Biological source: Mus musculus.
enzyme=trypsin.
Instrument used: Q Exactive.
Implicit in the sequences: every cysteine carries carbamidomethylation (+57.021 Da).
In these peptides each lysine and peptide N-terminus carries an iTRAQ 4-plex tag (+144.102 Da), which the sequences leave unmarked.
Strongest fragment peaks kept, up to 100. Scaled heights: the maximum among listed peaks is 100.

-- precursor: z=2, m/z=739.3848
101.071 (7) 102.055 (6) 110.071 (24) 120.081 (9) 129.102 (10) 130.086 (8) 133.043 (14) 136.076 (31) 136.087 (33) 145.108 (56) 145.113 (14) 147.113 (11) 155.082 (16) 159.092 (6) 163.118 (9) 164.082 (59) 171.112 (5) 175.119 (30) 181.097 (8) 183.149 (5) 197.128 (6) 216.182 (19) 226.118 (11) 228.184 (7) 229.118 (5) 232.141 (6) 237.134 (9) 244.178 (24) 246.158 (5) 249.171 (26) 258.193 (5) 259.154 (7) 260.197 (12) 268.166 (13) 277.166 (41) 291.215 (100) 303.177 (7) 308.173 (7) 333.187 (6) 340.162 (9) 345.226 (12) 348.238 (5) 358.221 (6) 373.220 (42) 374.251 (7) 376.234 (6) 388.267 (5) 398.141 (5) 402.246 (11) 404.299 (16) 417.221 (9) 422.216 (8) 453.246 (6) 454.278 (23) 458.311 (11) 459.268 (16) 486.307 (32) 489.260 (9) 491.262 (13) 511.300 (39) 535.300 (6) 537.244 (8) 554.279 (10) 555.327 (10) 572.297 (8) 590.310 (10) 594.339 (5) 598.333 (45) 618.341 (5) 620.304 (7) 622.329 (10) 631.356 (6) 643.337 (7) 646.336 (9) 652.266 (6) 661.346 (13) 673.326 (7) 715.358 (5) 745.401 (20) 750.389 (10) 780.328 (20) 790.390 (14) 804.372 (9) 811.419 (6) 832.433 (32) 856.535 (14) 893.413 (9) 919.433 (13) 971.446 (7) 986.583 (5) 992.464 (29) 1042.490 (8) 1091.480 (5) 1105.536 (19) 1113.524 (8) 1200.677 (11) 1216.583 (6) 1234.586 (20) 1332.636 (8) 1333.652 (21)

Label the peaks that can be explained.
291.215: y1+, 454.278: y2+, 511.300: y3+, 598.333: y4+, 745.401: y5+, 832.433: y6+, 992.464: y7+, 1234.586: y9+, 244.178: b1+, 373.220: b2+, 486.307: b3+, 646.336: b4+, 1216.583: y9-H2O+, 715.358: b5-H2O+, 216.182: a1+, 345.226: a2+, 458.311: a3+, 618.341: a4+, 102.055: E immonium, 120.081: F immonium, 133.043: C(cam) immonium, 136.076: Y immonium, 145.108: whole tag

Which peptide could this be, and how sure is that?
VELCSFSGYK
Certainty: 0.99

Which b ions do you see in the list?
b1, b2, b3 and b4.

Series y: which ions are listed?
y1, y2, y3, y4, y5, y6, y7 and y9.

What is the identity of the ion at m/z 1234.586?
m/z 1234.586: y9+, the last 9 residues (ELCSFSGYK), charge 1+.